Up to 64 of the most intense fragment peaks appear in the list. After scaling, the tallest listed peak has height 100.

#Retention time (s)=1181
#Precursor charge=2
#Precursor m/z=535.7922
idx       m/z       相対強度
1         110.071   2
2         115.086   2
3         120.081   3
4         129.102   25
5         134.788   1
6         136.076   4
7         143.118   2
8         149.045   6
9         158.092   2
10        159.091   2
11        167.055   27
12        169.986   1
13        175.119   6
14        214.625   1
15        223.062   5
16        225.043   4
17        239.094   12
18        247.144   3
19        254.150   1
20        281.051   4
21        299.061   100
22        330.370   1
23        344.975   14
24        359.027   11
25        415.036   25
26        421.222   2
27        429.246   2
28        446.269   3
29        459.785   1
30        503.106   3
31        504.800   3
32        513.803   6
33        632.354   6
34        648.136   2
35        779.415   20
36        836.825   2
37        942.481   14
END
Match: KYFWTGLR - 98%
Modified residues: none
Chemical formula: C53H75N13O11
Calculated monoisotopic mass: 1069.5709 Da
Precursor mass error: -1.0 ppm
Bond coverage: 5 of 7
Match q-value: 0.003
Taxon: Homo sapiens
Precursor neutral mass: 1069.570 Da
Fragment assignments:
  120.081 imm. F
  136.076 imm. Y
  158.092 y1-NH3
  159.091 imm. W
  175.119 y1
  421.222 b3-H2O
  429.246 y4-NH3
  446.269 y4
  632.354 y5
  779.415 y6
  942.481 y7

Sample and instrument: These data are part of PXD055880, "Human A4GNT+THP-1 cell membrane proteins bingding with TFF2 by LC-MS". In terms of species, the sample is from Homo sapiens. Conditions of this sample: strain: THP-1; treatment: pull-down with TFF2-3xFlag bait; extract: Flag co-immunoprecipitation, excised SDS-PAGE band. The proteins had been digested by trypsin. The mass spectrometer used was Q Exactive HF, with HCD as the fragmentation method.